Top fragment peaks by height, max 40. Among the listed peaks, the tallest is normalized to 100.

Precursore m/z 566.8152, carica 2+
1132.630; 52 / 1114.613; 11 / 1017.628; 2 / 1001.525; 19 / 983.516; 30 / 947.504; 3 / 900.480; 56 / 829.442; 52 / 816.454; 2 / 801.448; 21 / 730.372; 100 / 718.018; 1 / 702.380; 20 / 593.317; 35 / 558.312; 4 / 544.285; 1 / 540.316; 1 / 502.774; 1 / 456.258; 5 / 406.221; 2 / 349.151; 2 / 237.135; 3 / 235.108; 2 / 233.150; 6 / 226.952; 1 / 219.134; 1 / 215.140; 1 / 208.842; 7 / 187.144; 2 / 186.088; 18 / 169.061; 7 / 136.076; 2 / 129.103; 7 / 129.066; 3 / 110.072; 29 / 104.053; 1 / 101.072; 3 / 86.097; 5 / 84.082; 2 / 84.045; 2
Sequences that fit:
1. RVAEHHVATL, 99%
Monoisotopic mass: 1131.6149 Da
Precursor mass error: +0.8 ppm
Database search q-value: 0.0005
Protein: Cell division cycle protein 20 homolog (CDC20, Q12834)
Protein positions: 296-305
Organism: Homo sapiens
Measured neutral mass: 1131.616 Da
Marked peaks: 233.150 (y(2) +TL), 540.316 (y(5) +HVA), 456.258 (b(4)), 593.317 (b(5) +H), 730.372 (b(6) +H), 829.442 (b(7) +V), 900.480 (b(8) +A), 1001.525 (b(9) +T), 215.140 (y(2)-H2O), 406.221 (b(7)-H2O++), 983.516 (b(9)-H2O), 702.380 (a(6)), 801.448 (a(7)), 1132.630 (precursor), 237.135 (int(HV)), 84.045 (Imm-E-H2O), 86.097 (Imm-L/I), 110.072 (Imm-H)

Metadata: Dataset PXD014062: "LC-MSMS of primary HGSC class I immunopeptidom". The sample material stems from Homo sapiens. Survey of the MHC class I immunopeptidome of primary high-grade serous ovarian cancer tumors to find tumor-specific antigens, including those from non-exonic and aberrantly expressed sequences. Each tumor was analysed separately, with some tumors injected twice; there are no treatment or control groups. Conditions of this sample: material: ovarian tumor tissue; clinical group: high-grade serous ovarian carcinoma; extract: MHC class I immunoprecipitated peptides (W6/32). No protease was used to prepare these peptides. Spectra from Q Exactive HF.